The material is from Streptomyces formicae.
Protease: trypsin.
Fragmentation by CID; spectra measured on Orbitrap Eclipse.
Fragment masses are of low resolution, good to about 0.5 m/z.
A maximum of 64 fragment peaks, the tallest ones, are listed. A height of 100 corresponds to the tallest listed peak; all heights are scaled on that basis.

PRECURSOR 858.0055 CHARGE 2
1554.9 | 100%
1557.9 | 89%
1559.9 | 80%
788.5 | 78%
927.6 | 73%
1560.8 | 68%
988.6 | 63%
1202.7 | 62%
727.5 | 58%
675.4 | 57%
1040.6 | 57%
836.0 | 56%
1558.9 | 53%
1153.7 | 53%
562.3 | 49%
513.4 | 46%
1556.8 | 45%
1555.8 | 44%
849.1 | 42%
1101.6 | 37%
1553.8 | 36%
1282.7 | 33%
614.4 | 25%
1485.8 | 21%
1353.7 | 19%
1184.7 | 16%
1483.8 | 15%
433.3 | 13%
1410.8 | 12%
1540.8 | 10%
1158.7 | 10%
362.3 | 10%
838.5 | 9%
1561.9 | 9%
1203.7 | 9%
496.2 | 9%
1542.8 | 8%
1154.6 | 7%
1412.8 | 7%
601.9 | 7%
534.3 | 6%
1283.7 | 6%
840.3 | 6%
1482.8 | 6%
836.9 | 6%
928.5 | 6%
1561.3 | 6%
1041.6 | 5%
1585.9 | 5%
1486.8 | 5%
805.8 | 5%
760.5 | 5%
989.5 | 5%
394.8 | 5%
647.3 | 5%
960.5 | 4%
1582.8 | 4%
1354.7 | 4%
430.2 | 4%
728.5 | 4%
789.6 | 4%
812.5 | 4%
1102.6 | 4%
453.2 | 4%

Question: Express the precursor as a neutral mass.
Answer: The value is 1713.996 Da, the product of (m/z − 1.00728) and 2.

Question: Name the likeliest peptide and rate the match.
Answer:
1. [TMTpro]-GAELLAELTPLAGR 99%

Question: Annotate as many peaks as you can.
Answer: 362.3 = b1, 433.3 = b2, 496.2 = y5-NH3, 513.4 = y5, 534.3 = a3, 562.3 = b3, 614.4 = y6, 647.3 = a4, 675.4 = b4, 727.5 = y7, 728.5 = y7 M+1, 760.5 = a5, 788.5 = b5, 789.6 = b5 M+1, 838.5 = y8-H2O, 849.1 = p-H2O^2, 927.6 = y9, 928.5 = y9 M+1, 960.5 = a7, 988.6 = b7, 989.5 = b7 M+1, 1040.6 = y10, 1041.6 = y10 M+1, 1101.6 = b8, 1102.6 = b8 M+1, 1153.7 = y11, 1154.6 = y11 M+1, 1184.7 = b9-H2O, 1202.7 = b9, 1203.7 = b9 M+1, 1282.7 = y12, 1283.7 = y12 M+1, 1353.7 = y13, 1354.7 = y13 M+1, 1412.8 = b11, 1483.8 = b12, 1540.8 = b13